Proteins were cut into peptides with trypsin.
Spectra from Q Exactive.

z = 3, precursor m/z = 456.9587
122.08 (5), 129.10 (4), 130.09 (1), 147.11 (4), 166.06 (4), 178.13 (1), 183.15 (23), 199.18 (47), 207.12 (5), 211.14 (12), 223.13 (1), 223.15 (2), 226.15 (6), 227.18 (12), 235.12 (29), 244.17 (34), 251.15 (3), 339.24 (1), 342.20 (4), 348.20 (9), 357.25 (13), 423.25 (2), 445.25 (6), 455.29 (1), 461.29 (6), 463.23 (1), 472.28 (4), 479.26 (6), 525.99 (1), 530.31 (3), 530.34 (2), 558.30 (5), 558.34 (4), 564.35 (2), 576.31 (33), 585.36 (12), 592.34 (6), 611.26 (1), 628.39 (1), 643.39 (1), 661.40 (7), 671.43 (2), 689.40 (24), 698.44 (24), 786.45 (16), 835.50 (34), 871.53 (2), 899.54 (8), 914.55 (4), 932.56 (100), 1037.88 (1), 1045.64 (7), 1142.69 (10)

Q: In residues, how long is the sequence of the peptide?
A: Residue count: 12.

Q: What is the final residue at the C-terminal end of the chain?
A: K = lysine.

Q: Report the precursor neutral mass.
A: 1367.854 Da, the result of (m/z minus 1.00728) times 3.

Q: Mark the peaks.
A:
129.10  y1-H2O
130.09  y1-NH3
147.11  y1
183.15  internal LP-CO
199.18  a2
207.12  internal PH-CO
211.14  internal LP
223.15  internal HI-CO
226.15  y2-H2O
227.18  b2
235.12  internal PH
244.17  y2
251.15  internal HI
339.24  y3-H2O
342.20  internal IID
348.20  internal LPH
357.25  y3
445.25  internal PLPH
455.29  internal IIDI
461.29  internal LPHI
472.28  y4
479.26  internal HIID
558.34  internal PLPHI
576.31  internal PHIID
585.36  y5
628.39  y11++
671.43  b6
689.40  internal PHIIDI
698.44  y6
835.50  y7
914.55  y8-H2O
932.56  y8
1045.64  y9
1142.69  y10

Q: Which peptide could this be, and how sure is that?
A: {"ILPLPHIIDIPK": "99%"}

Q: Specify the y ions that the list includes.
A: y1, y2, y3, y4, y5, y6, y7, y8, y9, y10 and y11.

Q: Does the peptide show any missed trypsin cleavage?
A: It has none.